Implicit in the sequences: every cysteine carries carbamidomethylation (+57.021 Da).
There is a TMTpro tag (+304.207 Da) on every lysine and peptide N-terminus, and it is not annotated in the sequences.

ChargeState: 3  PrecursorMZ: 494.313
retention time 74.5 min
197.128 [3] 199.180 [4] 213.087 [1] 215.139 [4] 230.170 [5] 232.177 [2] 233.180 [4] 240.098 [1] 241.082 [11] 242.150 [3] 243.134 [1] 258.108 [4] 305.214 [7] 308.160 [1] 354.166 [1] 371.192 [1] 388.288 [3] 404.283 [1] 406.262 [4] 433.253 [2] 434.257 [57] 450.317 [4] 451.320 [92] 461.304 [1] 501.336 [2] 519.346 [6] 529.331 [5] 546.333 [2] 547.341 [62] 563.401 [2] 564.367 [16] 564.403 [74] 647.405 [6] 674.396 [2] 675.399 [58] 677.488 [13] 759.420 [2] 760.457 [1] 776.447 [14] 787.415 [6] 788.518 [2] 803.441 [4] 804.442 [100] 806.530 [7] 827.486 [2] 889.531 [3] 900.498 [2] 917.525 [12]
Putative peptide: ELQELLK (confidence 90%) / EIQELIK (confidence 5%)
Leucine and isoleucine cannot be told apart here.
Modifications: only the fixed ones
Chemical formula: C55[13C]14H119N11[15N]4O19
Calculated mass: 1479.9158 Da
Intensity explained: 88%
Backbone bonds with an ion: 6 of 6
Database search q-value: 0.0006
Measured neutral mass: 1479.917 Da
Assigned peaks (first sequence):
451.320	y(1)
564.403	y(2)
677.488	y(3)
806.530	y(4)
434.257	b(1)
547.341	b(2)
675.399	b(3)
804.442	b(4)
917.525	b(5)
788.518	y(4)-H2O
529.331	b(2)-H2O
787.415	b(4)-NH3
900.498	b(5)-NH3
406.262	a(1)
519.346	a(2)
647.405	a(3)
776.447	a(4)
889.531	a(5)
215.139	int(EL-CO)
240.098	int(QE-H2O)
242.150	int(LQ)
243.134	int(EL)
258.108	int(QE)
371.192	int(LQE)
305.214	cleaved tag

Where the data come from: In terms of species, the sample is from Rattus norvegicus. For digestion, trypsin was used. Note that the instrument was Q Exactive HF.